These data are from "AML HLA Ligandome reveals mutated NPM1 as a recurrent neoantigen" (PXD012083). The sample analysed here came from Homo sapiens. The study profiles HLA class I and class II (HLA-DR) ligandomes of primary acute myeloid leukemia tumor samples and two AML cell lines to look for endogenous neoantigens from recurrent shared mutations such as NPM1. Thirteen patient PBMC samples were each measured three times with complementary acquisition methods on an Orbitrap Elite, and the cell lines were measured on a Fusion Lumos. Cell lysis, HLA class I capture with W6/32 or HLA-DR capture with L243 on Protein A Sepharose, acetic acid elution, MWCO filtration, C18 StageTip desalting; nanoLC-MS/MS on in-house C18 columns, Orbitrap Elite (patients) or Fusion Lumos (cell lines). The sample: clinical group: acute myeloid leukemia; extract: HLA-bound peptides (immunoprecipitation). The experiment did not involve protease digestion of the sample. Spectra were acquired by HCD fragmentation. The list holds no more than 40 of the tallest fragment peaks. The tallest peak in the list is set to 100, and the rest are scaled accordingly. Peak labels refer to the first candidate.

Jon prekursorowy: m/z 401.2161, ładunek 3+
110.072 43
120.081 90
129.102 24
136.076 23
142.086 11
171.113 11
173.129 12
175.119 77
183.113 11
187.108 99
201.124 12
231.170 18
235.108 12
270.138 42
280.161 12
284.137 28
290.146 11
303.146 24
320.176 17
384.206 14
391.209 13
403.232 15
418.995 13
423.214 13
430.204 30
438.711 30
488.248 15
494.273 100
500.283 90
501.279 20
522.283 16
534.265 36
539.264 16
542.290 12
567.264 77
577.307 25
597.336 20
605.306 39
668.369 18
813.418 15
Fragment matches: 136.076 -> imm(Y), 175.119 -> y1, 187.108 -> a2, 290.146 -> y2, 391.209 -> internal-YRA, 403.232 -> y3, 494.273 -> y8^2, 500.283 -> y4, 534.265 -> b4, 577.307 -> a5, 597.336 -> y5, 605.306 -> b5, 668.369 -> y6
Match: DVYRAPPIDR (99%)
PTMs: none
Precursor error: +1.1 ppm
Intensity explained: 47%
Bond coverage: 7 of 9
Protein match: Eukaryotic translation initiation factor 4B (EIF4B, P23588)
Protein positions: 61-70
Organism: Homo sapiens
Measured neutral mass: 1200.626 Da